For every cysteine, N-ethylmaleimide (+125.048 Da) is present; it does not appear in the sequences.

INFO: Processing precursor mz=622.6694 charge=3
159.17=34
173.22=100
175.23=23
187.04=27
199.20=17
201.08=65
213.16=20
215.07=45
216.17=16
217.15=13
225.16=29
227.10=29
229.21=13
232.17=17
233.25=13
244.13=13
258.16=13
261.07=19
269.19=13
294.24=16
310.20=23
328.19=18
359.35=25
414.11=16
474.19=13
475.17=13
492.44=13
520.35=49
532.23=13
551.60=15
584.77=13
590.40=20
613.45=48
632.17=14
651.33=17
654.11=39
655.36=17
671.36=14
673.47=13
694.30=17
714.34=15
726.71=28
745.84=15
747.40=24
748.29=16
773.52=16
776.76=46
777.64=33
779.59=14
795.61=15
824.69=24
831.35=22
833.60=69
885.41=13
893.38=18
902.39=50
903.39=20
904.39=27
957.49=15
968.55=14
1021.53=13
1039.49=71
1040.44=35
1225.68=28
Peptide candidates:
1) SLLTLLWHCSLDALR (confidence 0.99)
Modified residues: only the fixed ones; Chemical formula: C85H136N22O23S; Calculated monoisotopic mass: 1864.9869 Da; Cleavages seen: 10 of 14; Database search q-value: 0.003; Protein's organism: Homo sapiens
Ions assigned:
159.17=34 [W immonium]
173.22=100 [a2]
175.23=23 [y1]
187.04=27 [?]
199.20=17 [?]
201.08=65 [b2]
213.16=20 [?]
215.07=45 [?]
216.17=16 [?]
217.15=13 [?]
225.16=29 [?]
227.10=29 [?]
229.21=13 [?]
232.17=17 [?]
233.25=13 [?]
244.13=13 [?]
258.16=13 [?]
261.07=19 [?]
269.19=13 [?]
294.24=16 [y5++]
310.20=23 [?]
328.19=18 [?]
359.35=25 [y3]
414.11=16 [?]
474.19=13 [y4]
475.17=13 [?]
492.44=13 [?]
520.35=49 [y8++]
532.23=13 [?]
551.60=15 [?]
584.77=13 [?]
590.40=20 [?]
613.45=48 [y9++]
632.17=14 [?]
651.33=17 [?]
654.11=39 [?]
655.36=17 [?]
671.36=14 [?]
673.47=13 [?]
694.30=17 [?]
714.34=15 [?]
726.71=28 [y11++]
745.84=15 [?]
747.40=24 [?]
748.29=16 [?]
773.52=16 [?]
776.76=46 [y12++]
777.64=33 [?]
779.59=14 [?]
795.61=15 [?]
824.69=24 [?]
831.35=22 [?]
833.60=69 [y13++]
885.41=13 [?]
893.38=18 [?]
902.39=50 [y7]
903.39=20 [y7 M+1]
904.39=27 [?]
957.49=15 [?]
968.55=14 [?]
1021.53=13 [?]
1039.49=71 [y8]
1040.44=35 [y8 M+1]
1225.68=28 [y9]

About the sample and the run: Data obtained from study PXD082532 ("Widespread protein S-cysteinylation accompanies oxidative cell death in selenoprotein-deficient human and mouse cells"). Organisms in this study: Homo sapiens and Mus musculus. Experimental condition: extract: in-gel tryptic digest. The proteins underwent trypsin digestion. The mass spectrometer used was Orbitrap Fusion Lumos, with HCD as the fragmentation method. Fragment masses are of low resolution, good to about 0.5 m/z.